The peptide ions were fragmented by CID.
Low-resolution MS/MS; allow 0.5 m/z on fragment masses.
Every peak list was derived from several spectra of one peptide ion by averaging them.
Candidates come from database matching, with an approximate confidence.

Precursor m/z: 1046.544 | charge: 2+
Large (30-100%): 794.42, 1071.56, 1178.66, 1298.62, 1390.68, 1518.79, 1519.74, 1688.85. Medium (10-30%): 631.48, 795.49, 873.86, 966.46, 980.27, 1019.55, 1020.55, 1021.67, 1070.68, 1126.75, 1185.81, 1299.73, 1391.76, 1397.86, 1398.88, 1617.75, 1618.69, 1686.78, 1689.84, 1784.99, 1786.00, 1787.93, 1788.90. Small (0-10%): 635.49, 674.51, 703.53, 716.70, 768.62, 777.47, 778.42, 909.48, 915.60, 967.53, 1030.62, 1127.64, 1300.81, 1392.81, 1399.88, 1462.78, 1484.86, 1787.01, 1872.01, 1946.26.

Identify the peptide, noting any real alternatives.
[iTRAQ8plex]-VAVGAPDVLGDC[Carbamidomethyl]PFSQR, near certain, 99%

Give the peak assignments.
b4 631.48; a5 674.51; y6-NH3 777.47; y6-NH3 isotope 778.42; y6 794.42; y6 isotope 795.49; y7 909.48; y8 966.46; y8 isotope 967.53; b9 1126.75; b9 isotope 1127.64; y10 1178.66; b11 1298.62; b11 isotope 1299.73; y12 1390.68; y12 isotope 1391.76; y14 1518.79; y14 isotope 1519.74; y15 1617.75; y15 isotope 1618.69; y16 1688.85; y16 isotope 1689.84